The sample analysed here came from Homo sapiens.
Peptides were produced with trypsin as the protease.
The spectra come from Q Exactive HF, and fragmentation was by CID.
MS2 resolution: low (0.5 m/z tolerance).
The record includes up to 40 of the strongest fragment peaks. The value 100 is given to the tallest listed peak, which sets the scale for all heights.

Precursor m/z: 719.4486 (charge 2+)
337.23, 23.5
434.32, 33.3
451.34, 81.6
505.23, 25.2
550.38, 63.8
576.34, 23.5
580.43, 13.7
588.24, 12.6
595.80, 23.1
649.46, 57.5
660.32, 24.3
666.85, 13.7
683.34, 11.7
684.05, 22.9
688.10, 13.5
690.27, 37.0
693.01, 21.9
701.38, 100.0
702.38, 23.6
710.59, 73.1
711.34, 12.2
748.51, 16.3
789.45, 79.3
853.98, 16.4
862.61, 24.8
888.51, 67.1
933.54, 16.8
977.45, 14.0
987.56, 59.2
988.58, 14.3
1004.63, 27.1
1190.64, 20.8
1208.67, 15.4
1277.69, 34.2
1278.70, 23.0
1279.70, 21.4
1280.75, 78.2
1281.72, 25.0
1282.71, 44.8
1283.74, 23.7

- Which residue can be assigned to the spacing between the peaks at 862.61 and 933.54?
  The residue mass of alanine (A) is 71.04, which matches the gap of 70.93.

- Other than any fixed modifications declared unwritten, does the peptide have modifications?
  Yes. To report: a TMTpro tag on the N-terminus and a TMTpro tag on K8.

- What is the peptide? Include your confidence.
  [+304.2071]-EAANVVVK[+304.2071] (confidence 0.99)

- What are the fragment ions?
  {"451.34": "y1", "550.38": "y2", "649.46": "y3", "748.51": "y4", "862.61": "y5", "933.54": "y6", "1004.63": "y7", "434.32": "b1", "505.23": "b2", "576.34": "b3", "690.27": "b4", "789.45": "b5", "888.51": "b6", "987.56": "b7", "710.59": "p-H2O^2", "988.58": "b7 isotope"}

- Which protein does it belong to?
  ATP-dependent DNA helicase Q5 (RECQL5, O94762), residues 914 to 921.

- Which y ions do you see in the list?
  y1, y2, y3, y4, y5, y6 and y7.

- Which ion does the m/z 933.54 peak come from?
  m/z 933.54 is assigned as y6, that is, the last 6 residues (ANVVVK), charge 1+.